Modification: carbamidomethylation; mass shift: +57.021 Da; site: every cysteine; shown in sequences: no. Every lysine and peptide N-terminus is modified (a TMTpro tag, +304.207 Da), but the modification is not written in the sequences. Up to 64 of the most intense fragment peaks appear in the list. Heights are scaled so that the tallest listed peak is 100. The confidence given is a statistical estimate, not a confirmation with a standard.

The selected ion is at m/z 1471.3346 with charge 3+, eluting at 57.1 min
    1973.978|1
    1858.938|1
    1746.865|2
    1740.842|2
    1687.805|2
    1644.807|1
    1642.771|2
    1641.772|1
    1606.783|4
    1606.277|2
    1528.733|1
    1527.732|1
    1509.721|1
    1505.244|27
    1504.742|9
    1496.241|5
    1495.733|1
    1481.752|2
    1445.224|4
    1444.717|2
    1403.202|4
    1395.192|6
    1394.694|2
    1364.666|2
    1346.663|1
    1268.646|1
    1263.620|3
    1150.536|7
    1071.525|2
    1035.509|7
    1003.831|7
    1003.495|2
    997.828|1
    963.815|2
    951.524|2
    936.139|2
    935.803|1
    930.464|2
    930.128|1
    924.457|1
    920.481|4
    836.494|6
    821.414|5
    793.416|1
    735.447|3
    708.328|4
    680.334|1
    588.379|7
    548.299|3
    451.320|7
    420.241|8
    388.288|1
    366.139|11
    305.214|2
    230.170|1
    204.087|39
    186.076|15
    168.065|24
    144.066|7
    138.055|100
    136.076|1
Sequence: DQCIVDDITYNVNDTFHK carrying about 1607 Da of N-glycan of unsettled composition, 0.90
Neutral mass: 4410.982 Da
Annotation:
    1973.978|1 ?
    1858.938|1 ?
    1746.865|2 ?
    1740.842|2 b(12)
    1687.805|2 ?
    1644.807|1 ?
    1642.771|2 b(11) 13C
    1641.772|1 b(11)
    1606.783|4 Y2++ 13C
    1606.277|2 Y2++
    1528.733|1 b(10) 13C
    1527.732|1 b(10)
    1509.721|1 b(10)-H2O
    1505.244|27 Y1++ 13C
    1504.742|9 Y1++
    1496.241|5 ?
    1495.733|1 ?
    1481.752|2 ?
    1445.224|4 ?
    1444.717|2 ?
    1403.202|4 Y0++
    1395.192|6 ?
    1394.694|2 ?
    1364.666|2 b(9)
    1346.663|1 b(9)-H2O
    1268.646|1 ?
    1263.620|3 b(8)
    1150.536|7 b(7)
    1071.525|2 ?
    1035.509|7 b(6)
    1003.831|7 Y1+++ 13C
    1003.495|2 Y1+++
    997.828|1 ?
    963.815|2 ?
    951.524|2 y(5)
    936.139|2 Y0+++ 13C
    935.803|1 Y0+++
    930.464|2 ?
    930.128|1 ?
    924.457|1 ?
    920.481|4 b(5)
    836.494|6 y(4)
    821.414|5 b(4)
    793.416|1 a(4)
    735.447|3 y(3)
    708.328|4 b(3)
    680.334|1 a(3)
    588.379|7 y(2)
    548.299|3 b(2)
    451.320|7 y(1)
    420.241|8 b(1)
    388.288|1 ?
    366.139|11 ox HexHexNAc
    305.214|2 tag ion
    230.170|1 ?
    204.087|39 ox HexNAc
    186.076|15 ox HexNAc-H2O
    168.065|24 ox HexNAc-2H2O
    144.066|7 ox HexNAc fragment
    138.055|100 ox HexNAc fragment
    136.076|1 immonium Y

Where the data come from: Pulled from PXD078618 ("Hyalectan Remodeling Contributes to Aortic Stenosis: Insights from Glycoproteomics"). This one is from Homo sapiens. Protease: trypsin. Fragmentation was carried out by HCD, with Orbitrap Ascend as the instrument.